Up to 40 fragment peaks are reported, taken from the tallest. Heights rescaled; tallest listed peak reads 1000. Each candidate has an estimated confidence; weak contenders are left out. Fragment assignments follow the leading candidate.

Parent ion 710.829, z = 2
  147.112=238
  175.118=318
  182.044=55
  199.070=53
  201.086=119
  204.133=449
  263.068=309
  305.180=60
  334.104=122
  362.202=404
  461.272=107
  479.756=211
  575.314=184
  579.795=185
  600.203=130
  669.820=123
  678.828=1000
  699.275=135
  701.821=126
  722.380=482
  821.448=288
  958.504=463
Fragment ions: 147.112 is y1; 204.133 is y2; 305.180 is y3; 362.202 is y4; 461.272 is y5; 575.314 is y6; 722.380 is y7; 821.448 is y8; 958.504 is y9; 479.756 is y9^2; 579.795 is y11^2; 263.068 is b2; 334.104 is b3; 600.203 is b5; 699.275 is b6; 199.070 is b2-CH4SO; 678.828 is p-CH4SO^2; 701.821 is p-H2O^2; 201.086 is internal AE
Peptide: DM(ox)AEHVFNVGTGK
Certainty: 99%
Molecular formula: C60H93N17O21S; Calculated mass: 1419.6453 Da; Bond coverage: 11 of 12; Precursor neutral mass: 1419.643 Da; Order not fixed by the main ion series: D1-M2

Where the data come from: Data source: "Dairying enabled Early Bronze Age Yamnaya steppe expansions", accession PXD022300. Experimental condition: organism: Homo sapiens; material: dental calculus (ancient). The proteins were cleaved with trypsin. Instrument used: Q Exactive HF.